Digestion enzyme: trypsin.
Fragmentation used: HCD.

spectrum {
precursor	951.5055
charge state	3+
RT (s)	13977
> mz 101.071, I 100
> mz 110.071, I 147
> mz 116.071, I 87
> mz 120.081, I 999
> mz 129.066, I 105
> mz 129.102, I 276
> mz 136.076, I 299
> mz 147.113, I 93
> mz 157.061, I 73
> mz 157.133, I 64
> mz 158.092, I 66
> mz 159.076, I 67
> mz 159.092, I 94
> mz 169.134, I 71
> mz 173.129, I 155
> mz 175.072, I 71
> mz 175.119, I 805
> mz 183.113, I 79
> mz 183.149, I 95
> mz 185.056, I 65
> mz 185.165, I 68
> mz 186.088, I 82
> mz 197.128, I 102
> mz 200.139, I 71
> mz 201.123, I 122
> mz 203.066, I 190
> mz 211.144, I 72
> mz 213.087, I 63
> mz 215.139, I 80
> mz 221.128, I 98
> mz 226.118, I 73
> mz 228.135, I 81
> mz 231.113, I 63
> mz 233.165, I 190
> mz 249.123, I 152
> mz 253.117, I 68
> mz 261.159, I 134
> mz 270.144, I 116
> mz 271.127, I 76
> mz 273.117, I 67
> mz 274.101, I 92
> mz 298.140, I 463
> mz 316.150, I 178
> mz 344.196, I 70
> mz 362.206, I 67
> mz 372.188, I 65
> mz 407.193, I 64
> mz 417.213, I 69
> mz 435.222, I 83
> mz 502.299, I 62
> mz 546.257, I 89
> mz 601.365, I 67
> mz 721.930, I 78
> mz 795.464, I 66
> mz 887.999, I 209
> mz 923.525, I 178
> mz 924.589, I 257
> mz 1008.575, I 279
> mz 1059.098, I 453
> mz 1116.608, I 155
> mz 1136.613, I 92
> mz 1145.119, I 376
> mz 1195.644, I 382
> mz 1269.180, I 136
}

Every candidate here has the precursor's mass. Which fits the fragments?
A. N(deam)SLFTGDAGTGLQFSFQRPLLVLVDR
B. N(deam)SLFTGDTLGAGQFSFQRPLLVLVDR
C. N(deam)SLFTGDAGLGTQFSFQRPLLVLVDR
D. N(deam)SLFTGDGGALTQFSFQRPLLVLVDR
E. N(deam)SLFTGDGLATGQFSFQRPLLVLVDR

B, which is N(deam)SLFTGDTLGAGQFSFQRPLLVLVDR. Matched b and y fragment ions: 13 for A, 16 for B, 13 for C, 13 for D and 14 for E.

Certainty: 99%
Assignments:
101.071: imm. Q
120.081: imm. F
129.066: internal GA
158.092: y1-NH3
159.076: internal TG
173.129: internal SL-CO
175.072: a2
175.119: y1
183.113: internal SL-H2O
183.149: internal PL-CO
185.056: b2-H2O
186.088: internal GQ
197.128: internal TL-H2O
201.123: internal SL
203.066: b2
211.144: internal PL
215.139: internal TL
221.128: internal FT-CO
231.113: internal FT-H2O
233.165: internal LF-CO
249.123: internal FT
261.159: internal LF
273.117: y2-NH3
298.140: b3-H2O
316.150: b3
344.196: internal LFT-H2O
362.206: internal LFT
372.188: y3-NH3
502.299: y4
546.257: b5-H2O
601.365: y5
721.930: y12²⁺
795.464: y13²⁺
887.999: y15²⁺
923.525: y16²⁺
924.589: y8
1008.575: y18²⁺
1059.098: y19²⁺
1116.608: y20²⁺
1136.613: y21-NH3²⁺
1145.119: y21²⁺
1195.644: y22²⁺
1269.180: y23²⁺